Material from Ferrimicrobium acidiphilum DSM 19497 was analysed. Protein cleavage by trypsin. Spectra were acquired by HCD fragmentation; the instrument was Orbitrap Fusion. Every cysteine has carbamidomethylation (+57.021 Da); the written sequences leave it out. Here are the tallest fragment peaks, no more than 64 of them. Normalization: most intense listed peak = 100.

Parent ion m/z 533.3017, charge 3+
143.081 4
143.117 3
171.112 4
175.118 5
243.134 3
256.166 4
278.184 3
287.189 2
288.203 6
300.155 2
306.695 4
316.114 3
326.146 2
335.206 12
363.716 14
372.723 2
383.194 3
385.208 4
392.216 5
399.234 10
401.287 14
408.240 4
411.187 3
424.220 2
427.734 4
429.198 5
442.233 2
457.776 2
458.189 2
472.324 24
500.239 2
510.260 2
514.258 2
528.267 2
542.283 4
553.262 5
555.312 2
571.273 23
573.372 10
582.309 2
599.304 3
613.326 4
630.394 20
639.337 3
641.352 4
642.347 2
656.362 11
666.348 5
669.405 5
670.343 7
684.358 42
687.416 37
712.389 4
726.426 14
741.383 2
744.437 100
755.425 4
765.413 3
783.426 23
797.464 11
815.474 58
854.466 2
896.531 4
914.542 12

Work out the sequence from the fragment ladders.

For precursor m/z 533.3017 and charge 3+: neutral mass 1596.883 Da.

y ladder (C-terminus first), start = water + proton (19.018):
y1 175.118: +156.100 = R
y2 288.203: +113.085 = L/I
y3 401.287: +113.084 = L/I
y4 472.324: +71.037 = A
y5 573.372: +101.048 = T
y6 630.394: +57.022 = G
y7 687.416: +57.022 = G
y8 744.437: +57.021 = G
y9 815.474: +71.037 = A
y10 914.542: +99.068 = V
Last y ion to MH+: 683.35 = an unresolved gap

Stepping through the b ions from the N-terminus, beginning from a proton (1.007):
b2 143.081: +142.074 = tentatively A + A
b3 256.166: +113.085 = L/I
b4 385.208: +129.042 = E
b? 571.273: +186.065 = a gap consistent with W, or A + D, or E + G
b? 684.358: +113.085 = L/I
b? 783.426: +99.068 = V
b? 854.466: +71.040 = A

Result: [142.074]LE[186.065]LVAGGGTALLR, incomplete where a mass is shown. Each L may be isoleucine.

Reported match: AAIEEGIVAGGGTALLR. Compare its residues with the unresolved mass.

AA weighs 142.074, for the gap of 142.074.
EG weighs 186.064, for the gap of 186.065.
Total: 1596.884 Da calculated, 1596.883 Da from the precursor.

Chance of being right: 99%
Ion assignments: y1 = 175.118; y2 = 288.203; y3 = 401.287; y4 = 472.324; y5 = 573.372; y5^2+ = 287.189; y6 = 630.394; y7 = 687.416; y8 = 744.437; y8^2+ = 372.723; y9 = 815.474; y9^2+ = 408.240; y10 = 914.542; y10^2+ = 457.776; b2 = 143.081; b3 = 256.166; b4 = 385.208; b6 = 571.273; b7 = 684.358; b8 = 783.426; b9 = 854.466; y5-18^2+ = 278.184; y6-18^2+ = 306.695; y7-18 = 669.405; y7-18^2+ = 335.206; y8-18 = 726.426; y8-18^2+ = 363.716; y9-18 = 797.464; y9-18^2+ = 399.234; y10-18 = 896.531; y16-17^2+ = 755.425; b6-18 = 553.262; b7-18 = 666.348; b8-18 = 765.413; a7 = 656.362; internal GI-28 = 143.117; internal GI = 171.112; internal IE = 243.134; internal EGI = 300.155; internal EEG = 316.114; internal IEEG = 429.198